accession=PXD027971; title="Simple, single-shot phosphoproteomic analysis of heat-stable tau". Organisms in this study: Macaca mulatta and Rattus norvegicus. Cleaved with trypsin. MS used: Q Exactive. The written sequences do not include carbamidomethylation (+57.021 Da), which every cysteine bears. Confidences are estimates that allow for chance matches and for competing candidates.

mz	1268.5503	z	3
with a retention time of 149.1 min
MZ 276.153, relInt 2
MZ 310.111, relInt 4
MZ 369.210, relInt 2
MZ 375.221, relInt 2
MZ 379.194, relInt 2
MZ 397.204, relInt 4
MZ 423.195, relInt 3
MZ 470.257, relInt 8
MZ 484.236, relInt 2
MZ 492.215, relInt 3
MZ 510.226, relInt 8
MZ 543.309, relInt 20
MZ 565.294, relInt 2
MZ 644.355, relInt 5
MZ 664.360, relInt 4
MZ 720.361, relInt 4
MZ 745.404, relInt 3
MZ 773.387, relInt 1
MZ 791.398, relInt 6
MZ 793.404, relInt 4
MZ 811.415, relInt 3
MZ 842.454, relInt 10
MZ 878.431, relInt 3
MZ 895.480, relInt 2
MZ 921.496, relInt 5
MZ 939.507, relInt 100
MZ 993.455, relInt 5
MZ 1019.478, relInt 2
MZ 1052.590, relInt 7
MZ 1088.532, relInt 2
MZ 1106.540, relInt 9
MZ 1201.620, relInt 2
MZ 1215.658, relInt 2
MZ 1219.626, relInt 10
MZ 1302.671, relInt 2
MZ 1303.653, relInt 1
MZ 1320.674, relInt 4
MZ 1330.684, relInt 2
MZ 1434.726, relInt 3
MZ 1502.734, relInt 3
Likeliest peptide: GHDLSPLASDILTNTS[Phospho]GS[Phospho]MDEGDDYLPPTTPAVEK, uncertain, 50%; or GHDLSPLASDILTNT[Phospho]SGS[Phospho]MDEGDDYLPPTTPAVEK, outside chance, 20%; or GHDLSPLASDILTNT[Phospho]S[Phospho]GSMDEGDDYLPPTTPAVEK, outside chance, 20%
The doubt is over which residue is modified.
Protein match: Microtubule-associated protein 2 (Map2, P15146)
Fragment matches for the first candidate: 276.15 y2; 375.22 y3; 543.31 y5; 644.36 y6; 745.40 y7; 842.45 y8; 939.51 y9; 470.26 y9²⁺; 1052.59 y10; 1215.66 y11; 1330.68 y12; 1502.73 y14; 310.11 b3; 423.20 b4; 510.23 b5; 720.36 b7; 791.40 b8; 878.43 b9; 993.46 b10; 1106.54 b11; 1219.63 b12; 1320.67 b13; 921.50 y9-H2O; 492.22 b5-H2O; 773.39 b8-H2O; 1088.53 b11-H2O; 1201.62 b12-H2O; 369.21 int(SPLA); 397.20 int(PPTT); 484.24 int(PLASD); 565.29 int(PPTTPA)